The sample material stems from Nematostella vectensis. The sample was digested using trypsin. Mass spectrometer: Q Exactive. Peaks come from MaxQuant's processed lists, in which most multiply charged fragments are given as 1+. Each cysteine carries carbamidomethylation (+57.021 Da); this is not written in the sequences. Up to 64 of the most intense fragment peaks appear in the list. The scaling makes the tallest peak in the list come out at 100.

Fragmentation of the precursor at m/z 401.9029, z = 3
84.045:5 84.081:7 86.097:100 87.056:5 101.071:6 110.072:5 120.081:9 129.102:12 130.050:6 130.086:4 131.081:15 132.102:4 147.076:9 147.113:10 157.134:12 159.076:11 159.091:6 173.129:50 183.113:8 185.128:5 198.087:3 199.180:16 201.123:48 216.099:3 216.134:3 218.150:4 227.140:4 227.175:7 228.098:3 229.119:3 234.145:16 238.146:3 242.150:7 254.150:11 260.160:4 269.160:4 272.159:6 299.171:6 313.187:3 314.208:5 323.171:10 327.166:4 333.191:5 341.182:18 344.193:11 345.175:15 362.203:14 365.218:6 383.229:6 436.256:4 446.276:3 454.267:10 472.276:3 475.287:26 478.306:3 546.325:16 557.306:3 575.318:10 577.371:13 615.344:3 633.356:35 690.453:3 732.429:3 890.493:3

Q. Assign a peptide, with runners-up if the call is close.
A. SLLSAVSAIQSK (firm)

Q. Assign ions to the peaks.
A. 147.113: y1; 234.145: y2; 362.203: y3; 475.287: y4; 238.146: y4++; 546.325: y5; 633.356: y6; 732.429: y7; 890.493: y9; 201.123: b2; 314.208: b3; 472.276: b5; 129.102: y1-H2O; 130.086: y1-NH3; 216.134: y2-H2O; 344.193: y3-H2O; 345.175: y3-NH3; 615.344: y6-H2O; 183.113: b2-H2O; 383.229: b4-H2O; 454.267: b5-H2O; 173.129: a2; 131.081: internal SA-CO; 157.134: internal AI-CO; 159.076: internal SA; 185.128: internal AI; 198.087: internal QS-H2O; 199.180: internal LL-CO; 216.099: internal QS; 227.175: internal LL; 242.150: internal IQ; 254.150: internal LSA-H2O; 272.159: internal LSA; 313.187: internal AIQ; 84.045: imm. Q-NH3; 84.081: imm. K-NH3; 86.097: imm. L/I; 101.071: imm. Q

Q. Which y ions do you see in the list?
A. y1, y2, y3, y4, y5, y6, y7 and y9.